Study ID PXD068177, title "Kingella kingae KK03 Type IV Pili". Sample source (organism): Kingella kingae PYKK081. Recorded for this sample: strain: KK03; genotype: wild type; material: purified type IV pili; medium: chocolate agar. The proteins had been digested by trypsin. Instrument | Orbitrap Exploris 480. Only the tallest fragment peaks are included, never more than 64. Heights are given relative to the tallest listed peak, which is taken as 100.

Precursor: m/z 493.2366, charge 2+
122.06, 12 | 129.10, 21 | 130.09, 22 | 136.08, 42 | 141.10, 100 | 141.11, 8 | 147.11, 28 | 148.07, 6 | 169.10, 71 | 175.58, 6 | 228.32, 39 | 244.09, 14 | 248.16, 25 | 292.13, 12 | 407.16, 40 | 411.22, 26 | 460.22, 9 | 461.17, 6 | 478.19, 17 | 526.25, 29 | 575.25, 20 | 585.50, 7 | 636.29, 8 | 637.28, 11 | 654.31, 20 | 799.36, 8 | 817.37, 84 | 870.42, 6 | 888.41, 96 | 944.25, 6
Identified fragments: 147.11 = y1, 248.16 = y2, 411.22 = y3, 526.25 = y4, 654.31 = y5, 817.37 = y6, 888.41 = y7, 169.10 = b2, 460.22 = b4, 575.25 = b5, 129.10 = y1-H2O, 130.09 = y1-NH3, 636.29 = y5-H2O, 637.28 = y5-NH3, 799.36 = y6-H2O, 141.10 = a2, 244.09 = internal-QD, 292.13 = internal-YQ, 407.16 = internal-YQD, 478.19 = internal-AYQD, 136.08 = Imm-Y
Proposed sequence: PAYQDYTK
Probability: 0.99
Competing matches: none
PTMs: none | Calculated mass: 984.4553 Da | Precursor mass error: +3.4 ppm | Matched intensity: 88% | Cleavages seen: 7 of 7 | Termini: one end was not made by the enzyme | Order not shown by the fragments: none